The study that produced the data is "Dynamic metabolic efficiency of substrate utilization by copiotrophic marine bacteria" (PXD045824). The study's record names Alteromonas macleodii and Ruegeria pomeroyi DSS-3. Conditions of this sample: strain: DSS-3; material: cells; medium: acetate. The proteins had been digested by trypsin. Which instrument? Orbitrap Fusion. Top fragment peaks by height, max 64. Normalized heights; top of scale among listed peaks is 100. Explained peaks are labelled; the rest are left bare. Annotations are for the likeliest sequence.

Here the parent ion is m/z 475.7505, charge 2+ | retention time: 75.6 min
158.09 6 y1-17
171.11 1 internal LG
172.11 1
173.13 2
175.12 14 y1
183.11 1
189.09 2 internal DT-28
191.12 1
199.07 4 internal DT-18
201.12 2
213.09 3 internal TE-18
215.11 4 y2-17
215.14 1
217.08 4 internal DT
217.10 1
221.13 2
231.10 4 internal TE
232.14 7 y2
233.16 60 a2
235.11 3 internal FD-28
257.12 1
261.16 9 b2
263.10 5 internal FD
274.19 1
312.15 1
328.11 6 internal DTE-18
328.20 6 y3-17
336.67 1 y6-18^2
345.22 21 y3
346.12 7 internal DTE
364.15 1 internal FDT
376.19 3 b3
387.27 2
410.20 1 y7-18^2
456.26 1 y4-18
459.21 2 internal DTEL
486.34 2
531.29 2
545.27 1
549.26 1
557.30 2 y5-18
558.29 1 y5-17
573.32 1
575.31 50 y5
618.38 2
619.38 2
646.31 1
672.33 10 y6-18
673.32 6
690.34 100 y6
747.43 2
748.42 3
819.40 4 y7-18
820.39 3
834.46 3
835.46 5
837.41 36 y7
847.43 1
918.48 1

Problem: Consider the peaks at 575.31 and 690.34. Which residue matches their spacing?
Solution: The distance between the peaks is 115.03, which fits the residue mass of aspartate (D), 115.03.

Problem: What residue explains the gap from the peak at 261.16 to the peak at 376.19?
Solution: The residue matching the gap of 115.03 is aspartate (D), residue mass 115.03.

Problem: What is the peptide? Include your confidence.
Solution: LFDTELGR
Confidence: confident, 99%

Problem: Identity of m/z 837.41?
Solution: You are looking at y7 at m/z 837.41, which corresponds to the last 7 residues (FDTELGR), charge 1+.

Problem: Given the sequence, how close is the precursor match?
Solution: Theoretical m/z 475.7507; mass error -0.5 ppm.